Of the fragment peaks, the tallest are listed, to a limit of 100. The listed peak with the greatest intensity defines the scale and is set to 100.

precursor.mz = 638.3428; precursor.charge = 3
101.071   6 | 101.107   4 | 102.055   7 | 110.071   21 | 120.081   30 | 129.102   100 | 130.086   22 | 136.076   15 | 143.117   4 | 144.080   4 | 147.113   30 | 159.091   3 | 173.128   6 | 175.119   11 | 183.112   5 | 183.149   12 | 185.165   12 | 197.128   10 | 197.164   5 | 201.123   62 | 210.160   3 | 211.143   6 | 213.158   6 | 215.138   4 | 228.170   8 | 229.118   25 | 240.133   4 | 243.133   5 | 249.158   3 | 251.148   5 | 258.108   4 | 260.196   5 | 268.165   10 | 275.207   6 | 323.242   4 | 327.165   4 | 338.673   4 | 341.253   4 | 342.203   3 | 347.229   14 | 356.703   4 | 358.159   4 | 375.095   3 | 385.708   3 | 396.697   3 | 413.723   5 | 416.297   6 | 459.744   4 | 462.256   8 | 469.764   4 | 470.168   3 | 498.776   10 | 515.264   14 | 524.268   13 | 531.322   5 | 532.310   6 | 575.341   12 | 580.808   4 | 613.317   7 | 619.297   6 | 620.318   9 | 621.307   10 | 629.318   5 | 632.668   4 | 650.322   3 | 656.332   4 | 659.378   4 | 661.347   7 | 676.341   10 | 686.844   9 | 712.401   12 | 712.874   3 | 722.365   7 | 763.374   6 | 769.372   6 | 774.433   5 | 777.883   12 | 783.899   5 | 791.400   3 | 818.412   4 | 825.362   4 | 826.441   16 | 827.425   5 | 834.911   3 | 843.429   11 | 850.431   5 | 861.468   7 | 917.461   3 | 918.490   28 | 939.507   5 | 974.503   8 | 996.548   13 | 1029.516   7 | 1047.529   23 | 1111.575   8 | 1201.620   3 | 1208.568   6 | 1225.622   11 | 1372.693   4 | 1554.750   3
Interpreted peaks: 101.107 a1, 110.071 immonium H, 120.081 immonium F, 129.102 y1-H2O, 130.086 y1-NH3, 147.113 y1, 210.160 b2-H2O, 211.143 b2-NH3, 228.170 b2, 260.196 y2, 323.242 b3-H2O, 341.253 b3, 342.203 internal VIT[+27.9949], 347.229 y3, 356.703 y6++, 413.723 y7++, 462.256 y4, 498.776 y9++, 575.341 y5, 613.317 y11++, 632.668 p-NH3+++, 686.844 y12++, 712.401 y6, 722.365 y13++, 777.883 y14-H2O++, 783.899 b14++, 818.412 b15-H2O++, 826.441 y7, 827.425 b15++, 834.911 y15-NH3++, 843.429 y15++, 917.461 b8, 974.503 b9, 996.548 y9, 1111.575 y10, 1201.620 b11, 1225.622 y11, 1372.693 y12, 1554.750 y14-H2O
Top candidate: KVIT[+27.9949]AFNDGLNHLDSLK
Conf.: strong
Molecular formula: C85H137N23O27; Calculated monoisotopic mass: 1912.0054 Da; Precursor mass error: +0.6 ppm; Bonds covered: 15 of 16; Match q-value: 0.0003; Neutral mass: 1912.007 Da

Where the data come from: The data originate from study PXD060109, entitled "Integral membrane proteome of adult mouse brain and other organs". Sample from Mus musculus. Experimental condition: genotype: wild type; material: heart; extract: integral membrane fraction (carbonate-extracted); time: adult. enzyme=trypsin.